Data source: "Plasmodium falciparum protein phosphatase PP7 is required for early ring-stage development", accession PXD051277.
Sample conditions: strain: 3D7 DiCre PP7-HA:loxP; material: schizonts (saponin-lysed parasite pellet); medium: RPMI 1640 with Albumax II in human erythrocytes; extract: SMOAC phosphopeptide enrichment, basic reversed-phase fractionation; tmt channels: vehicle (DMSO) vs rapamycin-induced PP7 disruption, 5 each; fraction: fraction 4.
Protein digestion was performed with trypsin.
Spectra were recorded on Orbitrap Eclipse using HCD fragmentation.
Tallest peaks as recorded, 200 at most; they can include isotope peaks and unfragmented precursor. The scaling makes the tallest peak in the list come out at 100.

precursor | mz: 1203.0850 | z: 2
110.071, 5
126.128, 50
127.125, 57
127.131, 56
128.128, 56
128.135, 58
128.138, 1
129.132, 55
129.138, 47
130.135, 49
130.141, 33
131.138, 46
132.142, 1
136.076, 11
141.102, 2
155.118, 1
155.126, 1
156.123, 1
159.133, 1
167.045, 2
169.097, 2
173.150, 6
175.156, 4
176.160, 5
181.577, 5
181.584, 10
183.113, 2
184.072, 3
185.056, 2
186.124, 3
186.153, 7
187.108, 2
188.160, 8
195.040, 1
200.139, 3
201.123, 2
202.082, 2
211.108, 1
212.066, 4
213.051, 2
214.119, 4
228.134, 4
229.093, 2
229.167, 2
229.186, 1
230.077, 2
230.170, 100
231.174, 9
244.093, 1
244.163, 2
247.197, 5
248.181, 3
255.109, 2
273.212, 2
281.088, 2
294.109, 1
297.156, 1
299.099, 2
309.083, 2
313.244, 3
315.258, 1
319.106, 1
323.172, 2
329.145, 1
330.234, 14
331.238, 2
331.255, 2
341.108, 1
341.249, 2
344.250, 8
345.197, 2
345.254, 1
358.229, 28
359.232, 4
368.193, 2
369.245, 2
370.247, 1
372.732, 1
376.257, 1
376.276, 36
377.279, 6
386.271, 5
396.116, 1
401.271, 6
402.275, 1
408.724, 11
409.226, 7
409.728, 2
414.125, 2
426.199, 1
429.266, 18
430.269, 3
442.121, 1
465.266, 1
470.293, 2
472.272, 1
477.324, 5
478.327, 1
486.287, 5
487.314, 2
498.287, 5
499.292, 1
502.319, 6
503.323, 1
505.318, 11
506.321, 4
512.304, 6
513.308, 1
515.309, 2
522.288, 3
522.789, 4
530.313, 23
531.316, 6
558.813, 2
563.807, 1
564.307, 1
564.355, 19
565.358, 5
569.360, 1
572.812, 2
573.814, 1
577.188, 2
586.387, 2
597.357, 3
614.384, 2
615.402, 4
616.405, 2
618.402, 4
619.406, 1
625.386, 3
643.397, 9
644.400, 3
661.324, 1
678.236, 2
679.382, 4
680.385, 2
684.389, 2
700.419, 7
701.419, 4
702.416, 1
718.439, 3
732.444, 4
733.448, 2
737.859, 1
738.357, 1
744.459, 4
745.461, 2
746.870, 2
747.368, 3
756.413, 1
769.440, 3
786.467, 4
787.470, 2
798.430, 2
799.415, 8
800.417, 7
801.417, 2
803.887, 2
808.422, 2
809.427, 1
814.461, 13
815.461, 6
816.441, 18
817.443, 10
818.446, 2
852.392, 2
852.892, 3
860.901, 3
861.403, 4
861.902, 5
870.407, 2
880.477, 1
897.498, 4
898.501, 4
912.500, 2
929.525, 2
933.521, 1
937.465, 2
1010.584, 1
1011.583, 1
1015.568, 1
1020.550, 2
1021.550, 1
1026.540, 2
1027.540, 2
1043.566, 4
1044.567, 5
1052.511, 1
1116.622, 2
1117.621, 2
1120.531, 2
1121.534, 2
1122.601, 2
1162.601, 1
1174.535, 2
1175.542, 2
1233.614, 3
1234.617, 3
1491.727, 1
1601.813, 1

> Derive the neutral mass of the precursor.
From (m/z − 1.00728) × 2 we get 2404.155 Da.

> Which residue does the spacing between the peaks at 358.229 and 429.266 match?
The distance between the peaks is 71.037, which fits the residue mass of alanine (A), 71.037.

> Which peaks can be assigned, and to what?
y(1) +K(tmt) 376.28, y(2) +T 477.32, y(3) +S 564.36, y(4) +D 679.38, y(5) +E 808.42, y(6) +E 937.47, b(1) +(tmt)-Q 358.23, b(2) +A 429.27, b(3) +T 530.31, b(4) +I 643.40, b(5) +G 700.42, b(6) +N 814.46, y(8)-98 1120.53, y(9)-98 1233.61, y(11)-98^2 747.37, b(3)-18 512.30, b(4)-18 625.39, b(7)-64 897.50, b(8)-64 1010.58, a(1) 330.23, a(2) 401.27, a(3) 502.32, a(4) 615.40, a(6) 786.47, int. GNM(ox) 319.11, whole tag 230.17, tag reporter 126.13, tag reporter 127.13, tag reporter 127.13, tag reporter 128.13, tag reporter 128.14, tag reporter 128.14, tag reporter 129.13, tag reporter 129.14, tag reporter 130.14, tag reporter 130.14, tag reporter 131.14, tag reporter iso1 132.14, whole tag iso1 231.17, a(1) iso1 331.24, b(1) iso1 359.23, y(1) iso1 377.28, a(2) iso1 402.28, b(2) iso1 430.27, y(2) iso1 478.33, a(3) iso1 503.32, b(3)-18 iso1 513.31, b(3) iso1 531.32, y(3) iso1 565.36, a(4) iso1 616.41, b(4) iso1 644.40, y(4) iso1 680.39, b(5) iso1 701.42, a(6) iso1 787.47, y(5) iso1 809.43, b(6) iso1 815.46, b(7)-64 iso1 898.50, b(8)-64 iso1 1011.58, y(8)-98 iso1 1121.53, y(9)-98 iso1 1234.62

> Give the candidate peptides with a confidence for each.
(tmt)-QATIGNM(ox)ILS(ph)NEEDSTK(tmt) [0.99]

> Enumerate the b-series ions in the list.
b1, b2, b3, b4, b5 and b6.

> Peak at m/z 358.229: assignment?
It is b(1) at m/z 358.229: the first residue (Q), charge 1+.

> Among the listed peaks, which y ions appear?
y1, y2, y3, y4, y5 and y6.

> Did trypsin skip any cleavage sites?
It has none.